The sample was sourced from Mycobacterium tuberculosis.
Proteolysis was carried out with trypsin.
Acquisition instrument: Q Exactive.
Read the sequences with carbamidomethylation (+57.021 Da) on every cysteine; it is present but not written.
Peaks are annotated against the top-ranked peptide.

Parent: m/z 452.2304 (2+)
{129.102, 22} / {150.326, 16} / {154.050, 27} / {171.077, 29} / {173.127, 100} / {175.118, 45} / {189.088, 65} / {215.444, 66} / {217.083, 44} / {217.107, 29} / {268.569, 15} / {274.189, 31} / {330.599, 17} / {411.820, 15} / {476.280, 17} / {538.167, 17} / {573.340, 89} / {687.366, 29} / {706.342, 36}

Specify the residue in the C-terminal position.
Arginine (R)

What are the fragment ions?
175.118 y1; 476.280 y4; 573.340 y5; 687.366 y6; 217.083 b2; 189.088 a2

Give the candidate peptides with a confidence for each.
SENPSITR
P(correct): 99%

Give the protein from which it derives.
ATP-dependent Clp protease ATP-binding subunit ClpX (clpX, P9WPB9), residues 195 to 202.

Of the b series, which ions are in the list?
b2.

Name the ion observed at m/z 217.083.
The signal at m/z 217.083 is annotated b2: the first 2 residues (SE), charge 1+.